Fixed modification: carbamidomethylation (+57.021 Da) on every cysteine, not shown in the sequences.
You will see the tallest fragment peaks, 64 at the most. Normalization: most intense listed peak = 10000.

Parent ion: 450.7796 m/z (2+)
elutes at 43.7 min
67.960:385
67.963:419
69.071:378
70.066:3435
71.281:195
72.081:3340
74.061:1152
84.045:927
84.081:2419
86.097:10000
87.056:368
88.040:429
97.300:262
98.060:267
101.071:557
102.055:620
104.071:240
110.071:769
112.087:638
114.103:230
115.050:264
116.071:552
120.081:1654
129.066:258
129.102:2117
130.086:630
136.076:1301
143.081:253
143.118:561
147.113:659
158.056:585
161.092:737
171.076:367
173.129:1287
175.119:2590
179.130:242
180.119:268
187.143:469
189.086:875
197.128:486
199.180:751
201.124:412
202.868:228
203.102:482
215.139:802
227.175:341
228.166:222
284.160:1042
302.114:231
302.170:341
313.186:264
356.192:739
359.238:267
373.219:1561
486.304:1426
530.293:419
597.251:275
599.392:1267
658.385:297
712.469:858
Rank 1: TSLIIPTR, 99%
Theoretical neutral mass: 899.5440 Da
Precursor error: +0.7 ppm
Matched intensity: 54%
Bonds covered: 5 of 7
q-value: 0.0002
What each peak is:
67.960:385 (?)
67.963:419 (?)
69.071:378 (?)
70.066:3435 (P immonium)
71.281:195 (?)
72.081:3340 (?)
74.061:1152 (a1)
84.045:927 (?)
84.081:2419 (?)
86.097:10000 (L/I immonium)
87.056:368 (?)
88.040:429 (?)
97.300:262 (?)
98.060:267 (?)
101.071:557 (?)
102.055:620 (?)
104.071:240 (?)
110.071:769 (?)
112.087:638 (R-NH3 immonium)
114.103:230 (?)
115.050:264 (?)
116.071:552 (?)
120.081:1654 (?)
129.066:258 (?)
129.102:2117 (?)
130.086:630 (?)
136.076:1301 (?)
143.081:253 (?)
143.118:561 (?)
147.113:659 (?)
158.056:585 (?)
161.092:737 (a2)
171.076:367 (b2-H2O)
173.129:1287 (internal SL-CO)
175.119:2590 (y1)
179.130:242 (?)
180.119:268 (?)
187.143:469 (?)
189.086:875 (b2)
197.128:486 (?)
199.180:751 (internal LI-CO)
201.124:412 (internal SL)
202.868:228 (?)
203.102:482 (?)
215.139:802 (?)
227.175:341 (internal LI)
228.166:222 (?)
284.160:1042 (b3-H2O)
302.114:231 (?)
302.170:341 (b3)
313.186:264 (?)
356.192:739 (y3-NH3)
359.238:267 (?)
373.219:1561 (y3)
486.304:1426 (y4)
530.293:419 (?)
597.251:275 (?)
599.392:1267 (y5)
658.385:297 (?)
712.469:858 (y6)

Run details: Digested with trypsin. The measurements used Q Exactive as the mass spectrometer and HCD for fragmentation.